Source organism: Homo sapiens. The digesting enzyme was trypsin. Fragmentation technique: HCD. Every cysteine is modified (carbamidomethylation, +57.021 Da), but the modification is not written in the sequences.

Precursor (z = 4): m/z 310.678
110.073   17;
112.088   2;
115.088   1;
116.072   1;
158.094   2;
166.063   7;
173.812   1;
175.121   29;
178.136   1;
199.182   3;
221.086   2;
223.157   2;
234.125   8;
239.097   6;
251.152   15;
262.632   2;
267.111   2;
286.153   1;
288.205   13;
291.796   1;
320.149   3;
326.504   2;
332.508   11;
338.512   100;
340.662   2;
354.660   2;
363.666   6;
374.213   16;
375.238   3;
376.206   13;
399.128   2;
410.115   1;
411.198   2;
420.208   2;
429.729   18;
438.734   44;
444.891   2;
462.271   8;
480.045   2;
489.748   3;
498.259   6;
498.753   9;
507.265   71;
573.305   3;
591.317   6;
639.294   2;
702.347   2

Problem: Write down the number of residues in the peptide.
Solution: Residues: 10.

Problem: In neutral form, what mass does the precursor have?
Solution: 1238.683 Da; that is (m/z − 1.00728) times 4.

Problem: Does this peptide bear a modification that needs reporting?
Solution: None.

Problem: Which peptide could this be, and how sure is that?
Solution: LIHERESSIR
P(correct): 0.99

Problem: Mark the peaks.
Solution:
110.073  imm H
112.088  imm R-NH3
158.094  y(1)-NH3+
175.121  y(1)+
199.182  a(2)+
223.157  internal IH-CO
251.152  internal IH
267.111  internal HE
286.153  internal ER
288.205  y(2)+
338.512  y(8)+++
374.213  y(6)++
375.238  y(3)+
376.206  y(9)+++
429.729  y(7)-H2O++
438.734  y(7)++
462.271  y(4)+
498.259  y(8)-H2O++
498.753  y(8)-NH3++
507.265  y(8)++
573.305  y(5)-H2O+
591.317  y(5)+

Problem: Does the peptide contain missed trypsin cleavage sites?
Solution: Missed cleavage count: 1; located after R5.

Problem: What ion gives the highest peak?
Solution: The peak at m/z 338.512 belongs to y(8)+++, i.e. the last 8 residues (HERESSIR), charge 3+.